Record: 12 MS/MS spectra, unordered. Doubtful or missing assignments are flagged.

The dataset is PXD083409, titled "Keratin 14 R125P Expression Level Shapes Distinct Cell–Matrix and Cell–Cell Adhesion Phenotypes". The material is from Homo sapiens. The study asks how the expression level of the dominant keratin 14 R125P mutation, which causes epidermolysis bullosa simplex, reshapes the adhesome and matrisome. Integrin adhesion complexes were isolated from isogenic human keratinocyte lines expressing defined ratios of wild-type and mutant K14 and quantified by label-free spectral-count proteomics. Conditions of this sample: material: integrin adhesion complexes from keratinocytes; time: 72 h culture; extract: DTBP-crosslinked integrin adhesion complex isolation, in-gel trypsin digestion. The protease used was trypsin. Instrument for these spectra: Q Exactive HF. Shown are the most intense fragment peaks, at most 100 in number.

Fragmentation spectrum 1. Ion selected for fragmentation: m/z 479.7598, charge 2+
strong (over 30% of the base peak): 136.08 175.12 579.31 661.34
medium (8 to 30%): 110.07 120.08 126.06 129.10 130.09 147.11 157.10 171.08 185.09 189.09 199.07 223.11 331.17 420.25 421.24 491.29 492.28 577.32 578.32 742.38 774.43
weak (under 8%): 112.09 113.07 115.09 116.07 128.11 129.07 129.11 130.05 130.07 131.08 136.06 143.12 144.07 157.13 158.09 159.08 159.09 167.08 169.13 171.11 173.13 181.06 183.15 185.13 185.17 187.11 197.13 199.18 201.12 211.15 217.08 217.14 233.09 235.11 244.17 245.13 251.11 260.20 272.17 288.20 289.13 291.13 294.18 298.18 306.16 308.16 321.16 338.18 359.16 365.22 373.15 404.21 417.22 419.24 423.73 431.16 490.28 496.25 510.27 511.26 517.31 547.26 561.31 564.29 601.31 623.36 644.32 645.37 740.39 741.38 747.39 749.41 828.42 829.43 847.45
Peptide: SPLPFQNR - 95%
Peak assignments: imm. R-NH3 112.09, imm. F 120.08, imm. R 129.11, a2 157.10, y1-NH3 158.09, b2-H2O 167.08, y1 175.12, b2 185.09, b3 298.18, y5++ 331.17, y3 417.22, y4-NH3 547.26, y4 564.29, y5-NH3 644.32, y5 661.34, y6 774.43

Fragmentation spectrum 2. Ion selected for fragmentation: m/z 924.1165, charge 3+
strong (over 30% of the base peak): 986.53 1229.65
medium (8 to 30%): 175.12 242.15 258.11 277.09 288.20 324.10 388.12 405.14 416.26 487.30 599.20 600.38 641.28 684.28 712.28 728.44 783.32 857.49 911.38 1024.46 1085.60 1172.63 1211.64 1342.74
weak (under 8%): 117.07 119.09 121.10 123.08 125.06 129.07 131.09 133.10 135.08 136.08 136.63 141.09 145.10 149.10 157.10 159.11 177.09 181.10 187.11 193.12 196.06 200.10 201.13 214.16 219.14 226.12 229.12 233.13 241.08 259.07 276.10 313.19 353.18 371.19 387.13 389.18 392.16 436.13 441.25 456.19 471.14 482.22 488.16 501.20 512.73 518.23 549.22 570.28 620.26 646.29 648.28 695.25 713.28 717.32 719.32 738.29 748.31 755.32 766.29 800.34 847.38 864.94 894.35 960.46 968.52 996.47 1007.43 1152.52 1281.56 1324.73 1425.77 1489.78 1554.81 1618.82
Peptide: YC(+57.02)M(+15.99)QLAQIQEM(+15.99)IGSVEEQLAQLR - 99%
Peak assignments: imm. Y 136.08, y1 175.12, int(AQ) 200.10, int(QL-CO) 214.16, int(VE) 229.12, int(QL) 242.15, int(QE) 258.11, int(M(+15.99)Q) 276.10, int(EM(+15.99)) 277.09, y2 288.20, int(QLA) 313.19, b2 324.10, int(IQE-H2O) 353.18, int(IQE) 371.19, int(QEM(+15.99)-H2O) 387.13, int(M(+15.99)QL) 389.18, int(QEM(+15.99)) 405.14, y3 416.26, int(C(+57.02)M(+15.99)Q) 436.13, int(QLAQ) 441.25, b3 471.14, y4 487.30, int(IQEM(+15.99)) 518.23, int(C(+57.02)M(+15.99)QL) 549.22, b4 599.20, y5 600.38, b5-CH4SO 648.28, a5 684.28, b5-NH3 695.25, b5 712.28, b6-CH4SO 719.32, y6 728.44, a6 755.32, b6-NH3 766.29, b6 783.32, b7-CH4SO 847.38, y7 857.49, y15-H2O++ 864.94, b7-NH3 894.35, b7 911.38, b8-CH4SO 960.46, y8-H2O 968.52, y8 986.53, a8 996.47, b8-NH3 1007.43, b8 1024.46, y9 1085.60, b9 1152.52, y10 1172.63, y11-H2O 1211.64, y11 1229.65, b10 1281.56, y12-H2O 1324.73, y12 1342.74, y13-CH4SO 1425.77, y13 1489.78, y14-CH4SO 1554.81, y14 1618.82

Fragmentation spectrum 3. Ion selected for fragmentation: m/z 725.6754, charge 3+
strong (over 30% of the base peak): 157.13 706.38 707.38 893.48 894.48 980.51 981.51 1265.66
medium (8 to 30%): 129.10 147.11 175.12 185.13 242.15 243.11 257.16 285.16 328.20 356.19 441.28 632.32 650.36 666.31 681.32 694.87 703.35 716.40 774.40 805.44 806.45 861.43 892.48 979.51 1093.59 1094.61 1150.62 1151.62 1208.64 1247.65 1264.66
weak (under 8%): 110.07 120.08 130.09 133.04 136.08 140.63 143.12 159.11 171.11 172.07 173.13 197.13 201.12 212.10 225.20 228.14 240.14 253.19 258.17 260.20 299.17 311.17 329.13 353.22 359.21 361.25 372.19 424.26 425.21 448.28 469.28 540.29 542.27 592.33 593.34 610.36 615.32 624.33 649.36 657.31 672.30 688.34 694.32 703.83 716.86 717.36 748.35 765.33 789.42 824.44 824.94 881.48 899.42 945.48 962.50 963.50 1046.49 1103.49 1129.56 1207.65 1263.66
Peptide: VSC(+57.02)ISSHGAFGPNSAAC(+57.02)LPSR - 90%
Peak assignments: imm. H 110.07, imm. F 120.08, imm. C(cam) 133.04, a2 159.11, y1 175.12, y4-NH3++ 228.14, b3-H2O 329.13, y3 359.21, y5 632.32, y14-NH3++ 694.32, y6 703.35, y7 774.40, y8 861.43, b9 899.42, b10 1046.49, b11 1103.49, y11 1129.56

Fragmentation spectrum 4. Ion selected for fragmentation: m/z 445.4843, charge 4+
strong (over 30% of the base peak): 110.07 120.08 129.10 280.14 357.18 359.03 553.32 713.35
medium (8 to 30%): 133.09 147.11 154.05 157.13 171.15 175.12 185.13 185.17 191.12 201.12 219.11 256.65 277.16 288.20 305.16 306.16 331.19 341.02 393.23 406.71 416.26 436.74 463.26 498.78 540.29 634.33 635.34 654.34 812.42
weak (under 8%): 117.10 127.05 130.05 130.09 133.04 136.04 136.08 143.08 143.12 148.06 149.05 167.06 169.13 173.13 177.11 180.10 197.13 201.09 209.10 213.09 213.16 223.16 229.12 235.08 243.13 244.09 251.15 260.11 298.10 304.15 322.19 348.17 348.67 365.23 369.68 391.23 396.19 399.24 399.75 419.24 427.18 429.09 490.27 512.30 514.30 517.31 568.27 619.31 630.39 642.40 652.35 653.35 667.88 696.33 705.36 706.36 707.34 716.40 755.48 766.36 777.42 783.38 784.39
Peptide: AAHIFNEALVC(+57.02)HQIR - 99%
Peak assignments: imm. H 110.07, imm. F 120.08, imm. C(cam) 133.04, b2 143.08, int(AL-CO) 157.13, y1 175.12, int(AL) 185.13, int(LV-CO) 185.17, int(EA) 201.09, int(AH) 209.10, int(LV) 213.16, int(HI-CO) 223.16, int(NE) 244.09, int(HI) 251.15, y4++ 277.16, b3 280.14, y2 288.20, int(C(+57.02)H) 298.10, int(AHI) 322.19, y5-NH3++ 348.67, y5++ 357.18, a4 365.23, b4 393.23, y3-NH3 399.24, y6++ 406.71, y3 416.26, y7++ 463.26, y8-NH3++ 490.27, y8++ 498.78, a5 512.30, b5 540.29, y4 553.32, b6 654.34, y5-NH3 696.33, y5 713.35, b7-NH3 766.36, b7 783.38, y6 812.42

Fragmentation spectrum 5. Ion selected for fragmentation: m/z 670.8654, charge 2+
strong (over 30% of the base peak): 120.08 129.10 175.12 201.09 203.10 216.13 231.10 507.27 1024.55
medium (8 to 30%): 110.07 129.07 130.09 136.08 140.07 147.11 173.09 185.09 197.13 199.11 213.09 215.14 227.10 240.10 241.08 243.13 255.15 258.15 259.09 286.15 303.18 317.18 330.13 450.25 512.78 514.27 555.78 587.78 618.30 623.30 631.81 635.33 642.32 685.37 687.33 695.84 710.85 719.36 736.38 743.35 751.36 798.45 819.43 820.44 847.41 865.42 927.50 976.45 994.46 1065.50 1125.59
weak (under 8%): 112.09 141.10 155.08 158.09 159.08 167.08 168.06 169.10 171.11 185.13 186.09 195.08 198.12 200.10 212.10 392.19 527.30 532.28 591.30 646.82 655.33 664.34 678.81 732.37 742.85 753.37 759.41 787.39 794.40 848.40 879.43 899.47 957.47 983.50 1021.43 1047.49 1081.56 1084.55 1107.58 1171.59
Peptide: SKTPEIYLAYR - 99%
Peak assignments: imm. R-NH3 112.09, imm. Y 136.08, y1-NH3 158.09, y1 175.12, b2-H2O 198.12, b2-NH3 199.11, b2 216.13, b3 317.18, y8++ 512.78, y5 685.37, y6 798.45, b7 819.43, y7 927.50, y8 1024.55, y9-H2O 1107.58, y9 1125.59

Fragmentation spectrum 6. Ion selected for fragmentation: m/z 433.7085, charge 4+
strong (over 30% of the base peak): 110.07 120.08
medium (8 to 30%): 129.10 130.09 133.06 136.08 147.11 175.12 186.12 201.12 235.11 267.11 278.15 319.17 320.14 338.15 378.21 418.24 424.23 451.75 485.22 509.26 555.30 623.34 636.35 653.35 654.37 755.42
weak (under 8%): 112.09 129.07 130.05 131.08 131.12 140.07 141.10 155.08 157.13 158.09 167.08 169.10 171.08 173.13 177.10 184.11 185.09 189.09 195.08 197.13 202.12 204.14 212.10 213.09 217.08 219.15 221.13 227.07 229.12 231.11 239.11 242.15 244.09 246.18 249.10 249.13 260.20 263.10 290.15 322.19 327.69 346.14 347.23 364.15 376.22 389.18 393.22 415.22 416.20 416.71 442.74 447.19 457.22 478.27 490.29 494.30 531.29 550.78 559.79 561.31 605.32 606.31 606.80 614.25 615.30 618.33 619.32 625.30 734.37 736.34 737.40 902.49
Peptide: HEAFETDFTVHKDR - 99%
Peak assignments: imm. H 110.07, imm. R-NH3 112.09, imm. F 120.08, y1-NH3 158.09, int(TV-CO) 173.13, y1 175.12, int(TD-CO) 189.09, int(TV) 201.12, int(TD) 217.08, int(FT-CO) 221.13, int(FT-H2O) 231.11, int(DF-CO) 235.11, a2 239.11, b2-H2O 249.10, int(FT) 249.13, int(DF) 263.10, b2 267.11, y4++ 278.15, y2 290.15, y5-NH3++ 319.17, b3-H2O 320.14, y5++ 327.69, b3 338.15, int(TDF-H2O) 346.14, int(TDF) 364.15, y6++ 378.21, y3 418.24, y7-H2O++ 442.74, y7++ 451.75, a4 457.22, b4 485.22, y8++ 509.26, y9-H2O++ 550.78, y4 555.30, y9++ 559.79, b5 614.25, y10-H2O++ 615.30, y5 654.37, y6-H2O 737.40, y6 755.42, y7 902.49

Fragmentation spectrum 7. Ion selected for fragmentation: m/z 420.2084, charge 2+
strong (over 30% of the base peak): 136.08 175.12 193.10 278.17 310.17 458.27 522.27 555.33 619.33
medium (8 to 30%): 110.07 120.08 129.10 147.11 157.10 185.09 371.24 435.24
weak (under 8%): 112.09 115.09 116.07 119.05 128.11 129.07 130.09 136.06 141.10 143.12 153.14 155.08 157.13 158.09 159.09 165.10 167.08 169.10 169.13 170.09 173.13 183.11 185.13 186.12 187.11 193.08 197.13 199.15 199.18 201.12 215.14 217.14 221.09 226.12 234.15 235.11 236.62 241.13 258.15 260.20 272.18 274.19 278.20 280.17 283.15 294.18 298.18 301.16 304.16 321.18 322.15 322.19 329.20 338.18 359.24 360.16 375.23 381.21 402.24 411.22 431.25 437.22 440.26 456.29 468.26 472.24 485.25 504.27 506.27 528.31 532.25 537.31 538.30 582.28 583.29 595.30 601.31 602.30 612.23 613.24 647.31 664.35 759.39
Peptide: GYPSLM(+15.99)R - 99%
Peak assignments: imm. R-NH3 112.09, imm. Y 136.08, int(PS-CO) 157.10, y1-NH3 158.09, int(PS-H2O) 167.08, int(SL-CO) 173.13, y1 175.12, int(SL-H2O) 183.11, int(PS) 185.09, a2 193.10, int(SL) 201.12, b2 221.09, y5-CH4SO++ 278.17, int(PSL-H2O) 280.17, int(PSL) 298.18, y5-H2O++ 301.16, y5++ 310.17, y3-CH4SO 371.24, y3 435.24, y4-CH4SO 458.27, y4 522.27, y5-CH4SO 555.33, y5-H2O 601.31, y5 619.33

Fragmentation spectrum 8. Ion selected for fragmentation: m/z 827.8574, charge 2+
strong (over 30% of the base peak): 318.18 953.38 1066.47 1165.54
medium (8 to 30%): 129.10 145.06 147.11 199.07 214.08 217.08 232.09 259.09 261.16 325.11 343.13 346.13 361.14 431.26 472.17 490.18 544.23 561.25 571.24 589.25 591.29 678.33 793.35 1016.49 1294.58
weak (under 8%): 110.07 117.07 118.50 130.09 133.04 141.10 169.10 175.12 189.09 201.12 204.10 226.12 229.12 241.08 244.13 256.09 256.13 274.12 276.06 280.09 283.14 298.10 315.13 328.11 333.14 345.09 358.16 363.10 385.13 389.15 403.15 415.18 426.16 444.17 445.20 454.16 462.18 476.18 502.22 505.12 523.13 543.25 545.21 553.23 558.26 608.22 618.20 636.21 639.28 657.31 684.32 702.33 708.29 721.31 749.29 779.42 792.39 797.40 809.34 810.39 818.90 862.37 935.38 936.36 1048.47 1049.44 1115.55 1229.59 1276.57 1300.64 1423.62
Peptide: SGSEEVLC(+57.02)DSC(+57.02)IGNK - 99%
Peak assignments: a2 117.07, y1-H2O 129.10, y1-NH3 130.09, imm. C(cam) 133.04, b2 145.06, y1 147.11, int(SE-CO) 189.09, int(SE-H2O) 199.07, int(EV-CO) 201.12, a3 204.10, b3-H2O 214.08, int(SE) 217.08, int(EV) 229.12, b3 232.09, int(EE-H2O) 241.08, y2-NH3 244.13, int(EE) 259.09, y2 261.16, int(LC(+57.02)) 274.12, int(C(+57.02)D) 276.06, y3 318.18, int(SEE-H2O) 328.11, a4 333.14, b4-H2O 343.13, int(C(+57.02)DS-H2O) 345.09, int(SEE) 346.13, int(EEV) 358.16, b4 361.14, int(C(+57.02)DS) 363.10, int(LC(+57.02)D) 389.15, int(GSEE) 403.15, y4 431.26, a5 462.18, b5-H2O 472.17, int(LC(+57.02)DS) 476.18, b5 490.18, int(C(+57.02)DSC(+57.02)) 523.13, a6 561.25, b6-H2O 571.24, b6 589.25, y5 591.29, y11-NH3++ 639.28, y6 678.33, b7-H2O 684.32, b7 702.33, y7 793.35, b8 862.37, y8-H2O 935.38, y8-NH3 936.36, y8 953.38, y9-NH3 1049.44, y9 1066.47, y10 1165.54, y11-H2O 1276.57, y11 1294.58, y12 1423.62

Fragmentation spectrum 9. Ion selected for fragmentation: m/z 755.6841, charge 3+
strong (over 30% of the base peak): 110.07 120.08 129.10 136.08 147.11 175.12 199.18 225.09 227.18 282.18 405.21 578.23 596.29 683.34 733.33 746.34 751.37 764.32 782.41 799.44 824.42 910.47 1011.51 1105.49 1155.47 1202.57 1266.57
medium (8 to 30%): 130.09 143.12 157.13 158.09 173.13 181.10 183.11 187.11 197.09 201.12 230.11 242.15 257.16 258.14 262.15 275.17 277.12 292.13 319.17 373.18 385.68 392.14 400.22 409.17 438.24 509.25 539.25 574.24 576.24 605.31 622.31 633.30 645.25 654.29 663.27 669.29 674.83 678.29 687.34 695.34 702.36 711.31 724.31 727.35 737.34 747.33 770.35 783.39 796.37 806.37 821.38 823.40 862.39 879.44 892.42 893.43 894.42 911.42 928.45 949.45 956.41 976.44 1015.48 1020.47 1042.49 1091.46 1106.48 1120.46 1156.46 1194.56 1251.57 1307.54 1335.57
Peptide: M(+15.99)DKNASTFEDVTQVSSAYQK - 99%
Peak assignments: imm. F 120.08, y1-H2O 129.10, y1-NH3 130.09, imm. Y 136.08, y1 147.11, y2-H2O 257.16, y2-NH3 258.14, y2 275.17, int(FED) 392.14, int(SSAY) 409.17, y3 438.24, b5 576.24, b10++ 578.23, b6 663.27, b12-H2O++ 669.29, b12++ 678.29, y6 683.34, y13++ 751.37, b7 764.32, y7 782.41, y8-NH3 893.43, y8 910.47, y9 1011.51, b10-CH4SO 1091.46, b10 1155.47

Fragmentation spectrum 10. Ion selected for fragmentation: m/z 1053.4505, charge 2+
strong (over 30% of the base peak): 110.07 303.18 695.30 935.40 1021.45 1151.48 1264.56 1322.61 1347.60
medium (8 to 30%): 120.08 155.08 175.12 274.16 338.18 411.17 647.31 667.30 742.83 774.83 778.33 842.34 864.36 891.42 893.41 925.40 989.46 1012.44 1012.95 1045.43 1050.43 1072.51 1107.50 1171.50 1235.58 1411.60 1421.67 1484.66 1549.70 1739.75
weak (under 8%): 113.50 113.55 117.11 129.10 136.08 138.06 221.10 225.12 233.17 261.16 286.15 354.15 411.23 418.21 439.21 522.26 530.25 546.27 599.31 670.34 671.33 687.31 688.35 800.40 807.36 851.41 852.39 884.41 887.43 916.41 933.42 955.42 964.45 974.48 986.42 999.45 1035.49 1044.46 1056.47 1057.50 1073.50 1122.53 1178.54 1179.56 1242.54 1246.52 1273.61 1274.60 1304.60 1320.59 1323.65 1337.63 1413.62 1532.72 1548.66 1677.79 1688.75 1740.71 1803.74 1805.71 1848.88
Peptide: unidentified

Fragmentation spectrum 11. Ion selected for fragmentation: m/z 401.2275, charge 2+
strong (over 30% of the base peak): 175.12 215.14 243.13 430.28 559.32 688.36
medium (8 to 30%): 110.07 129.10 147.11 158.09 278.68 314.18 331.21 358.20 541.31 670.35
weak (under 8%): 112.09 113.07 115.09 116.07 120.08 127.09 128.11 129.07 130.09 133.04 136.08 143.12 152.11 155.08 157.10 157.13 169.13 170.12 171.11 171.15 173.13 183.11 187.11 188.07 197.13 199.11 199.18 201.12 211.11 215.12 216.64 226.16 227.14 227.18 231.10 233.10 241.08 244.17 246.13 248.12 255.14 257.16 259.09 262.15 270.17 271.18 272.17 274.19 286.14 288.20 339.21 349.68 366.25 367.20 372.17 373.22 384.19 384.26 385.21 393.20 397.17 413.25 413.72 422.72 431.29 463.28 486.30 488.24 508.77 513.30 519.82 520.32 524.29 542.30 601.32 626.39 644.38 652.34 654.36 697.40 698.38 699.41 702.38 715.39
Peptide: LEEAALR - 70% or other - 30%
Peak assignments: imm. R-NH3 112.09, y1-NH3 158.09, y1 175.12, a2 215.14, int(EE-CO) 231.10, int(EE-H2O) 241.08, b2 243.13, int(EE) 259.09, y2-NH3 271.18, y2 288.20, b3 372.17, int(EAAL) 385.21, y4-NH3 413.25, y4 430.28, y5-H2O 541.31, y5 559.32, y6-H2O 670.35, y6 688.36

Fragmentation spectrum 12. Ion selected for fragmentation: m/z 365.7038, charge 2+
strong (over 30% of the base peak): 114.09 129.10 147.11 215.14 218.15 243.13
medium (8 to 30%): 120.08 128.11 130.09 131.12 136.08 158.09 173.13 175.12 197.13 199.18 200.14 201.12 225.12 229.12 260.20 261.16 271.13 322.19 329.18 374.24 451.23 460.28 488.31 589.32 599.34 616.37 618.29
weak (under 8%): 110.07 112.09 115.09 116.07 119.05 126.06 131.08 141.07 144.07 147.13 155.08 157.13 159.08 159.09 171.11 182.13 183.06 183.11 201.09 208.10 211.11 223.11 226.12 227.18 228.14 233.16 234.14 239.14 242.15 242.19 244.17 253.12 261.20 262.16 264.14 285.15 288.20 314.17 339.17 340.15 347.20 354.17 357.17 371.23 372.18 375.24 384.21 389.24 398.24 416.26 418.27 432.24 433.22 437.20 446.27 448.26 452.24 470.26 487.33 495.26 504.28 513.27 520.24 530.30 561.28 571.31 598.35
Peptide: none found